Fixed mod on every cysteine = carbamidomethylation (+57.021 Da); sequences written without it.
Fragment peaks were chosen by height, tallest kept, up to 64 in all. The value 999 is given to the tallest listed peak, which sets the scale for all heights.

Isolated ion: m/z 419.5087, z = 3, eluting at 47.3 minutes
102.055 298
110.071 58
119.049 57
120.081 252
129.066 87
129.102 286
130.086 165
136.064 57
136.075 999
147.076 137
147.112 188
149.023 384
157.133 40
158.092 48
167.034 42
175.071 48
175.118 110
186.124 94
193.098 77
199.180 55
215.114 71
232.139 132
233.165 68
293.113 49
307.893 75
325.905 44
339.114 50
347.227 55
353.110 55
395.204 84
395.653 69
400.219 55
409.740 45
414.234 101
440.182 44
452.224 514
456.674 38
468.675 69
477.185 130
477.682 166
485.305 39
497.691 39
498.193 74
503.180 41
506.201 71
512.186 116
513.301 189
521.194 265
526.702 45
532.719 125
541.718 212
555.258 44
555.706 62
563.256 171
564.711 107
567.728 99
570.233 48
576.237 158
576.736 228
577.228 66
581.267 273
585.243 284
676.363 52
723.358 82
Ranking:
* SSANYGSLYEK with a calcium ion in place of two protons (+37.947 Da) (unlocalised) | very low, 30%
Ion assignments:
102.055 298 unknown
110.071 58 unknown
119.049 57 unknown
120.081 252 unknown
129.066 87 unknown
129.102 286 y1-H2O
130.086 165 y1-NH3
136.064 57 unknown
136.075 999 immonium Y
147.076 137 a2
147.112 188 y1
149.023 384 unknown
157.133 40 unknown
158.092 48 unknown
167.034 42 unknown
175.071 48 b2
175.118 110 unknown
186.124 94 unknown
193.098 77 unknown
199.180 55 unknown
215.114 71 unknown
232.139 132 unknown
233.165 68 unknown
293.113 49 unknown
307.893 75 unknown
325.905 44 unknown
339.114 50 unknown
347.227 55 unknown
353.110 55 unknown
395.204 84 unknown
395.653 69 unknown
400.219 55 unknown
409.740 45 unknown
414.234 101 unknown
440.182 44 y7-H2O^2
452.224 514 unknown
456.674 38 unknown
468.675 69 unknown
477.185 130 unknown
477.682 166 unknown
485.305 39 unknown
497.691 39 y8-NH3^2
498.193 74 unknown
503.180 41 unknown
506.201 71 y8^2
512.186 116 unknown
513.301 189 unknown
521.194 265 unknown
526.702 45 unknown
532.719 125 y9-H2O^2
541.718 212 y9^2
555.258 44 unknown
555.706 62 unknown
563.256 171 unknown
564.711 107 unknown
567.728 99 unknown
570.233 48 unknown
576.237 158 y10-H2O^2
576.736 228 y10-NH3^2
577.228 66 unknown
581.267 273 unknown
585.243 284 y10^2
676.363 52 unknown
723.358 82 unknown

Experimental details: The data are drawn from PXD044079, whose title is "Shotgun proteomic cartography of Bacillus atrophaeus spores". The sample originates from Bacillus atrophaeus ATCC 9372. Experimental condition: strain: ATCC 9372; material: spores; extract: SDS-PAGE single band, trypsin digest. Digested with trypsin. Instrument used: Q Exactive HF.